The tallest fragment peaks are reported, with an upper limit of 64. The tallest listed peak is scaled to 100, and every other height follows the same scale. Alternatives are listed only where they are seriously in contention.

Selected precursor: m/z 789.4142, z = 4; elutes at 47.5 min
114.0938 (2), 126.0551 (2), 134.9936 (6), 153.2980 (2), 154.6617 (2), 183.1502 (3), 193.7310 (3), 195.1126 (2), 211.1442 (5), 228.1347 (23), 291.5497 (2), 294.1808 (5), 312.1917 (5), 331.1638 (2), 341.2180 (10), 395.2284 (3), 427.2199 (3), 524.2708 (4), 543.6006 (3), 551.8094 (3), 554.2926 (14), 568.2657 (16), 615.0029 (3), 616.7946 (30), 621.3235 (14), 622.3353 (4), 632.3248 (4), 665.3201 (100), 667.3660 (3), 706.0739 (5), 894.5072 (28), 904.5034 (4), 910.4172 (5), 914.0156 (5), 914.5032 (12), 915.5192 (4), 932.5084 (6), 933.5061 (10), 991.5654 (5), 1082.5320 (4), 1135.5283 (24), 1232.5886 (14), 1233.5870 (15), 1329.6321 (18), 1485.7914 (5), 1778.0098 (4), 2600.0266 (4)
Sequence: INLPDKNVPPPSIEPLTPPPQYDEVQEK
Assignment confidence: highly likely
Alternatives: nothing close
Elemental formula: C143H224N34O46
Precursor mass error: +1.4 ppm
Taxon: Homo sapiens
Neutral mass: 3153.628 Da
Order taken from the database: I1-N2, P4-V8, P10-T17, P20-Q21, Y22-D23, E24-K28
Peak annotations:
* 665.3201 = y11 2+
* 616.7946 = y10 2+
* 894.5072 = b8
* 1135.5283 = y9
* 228.1347 = b2
* 1329.6321 = y11
* 568.2657 = y9 2+
* 1233.5870 = y10 isotope
* 621.3235 = int(PPPSIE)
* 1232.5886 = y10
* 554.2926 = int(PDKNV)
* 341.2180 = b3
* 910.4172 = y7
* 991.5654 = b9
* 312.1917 = int(PLT)
* 294.1808 = int(VPP)
* 211.1442 = int(LP)
* 904.5034 = b17-H2O 2+
* 524.2708 = int(PPSIE)
* 632.3248 = y5
* 183.1502 = int(LP-CO)
* 427.2199 = int(PSIE)
* 395.2284 = int(PPSI)
* 195.1126 = int(PP)

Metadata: The sample was obtained from Homo sapiens. The protease here was trypsin. Note that fragmentation was by HCD.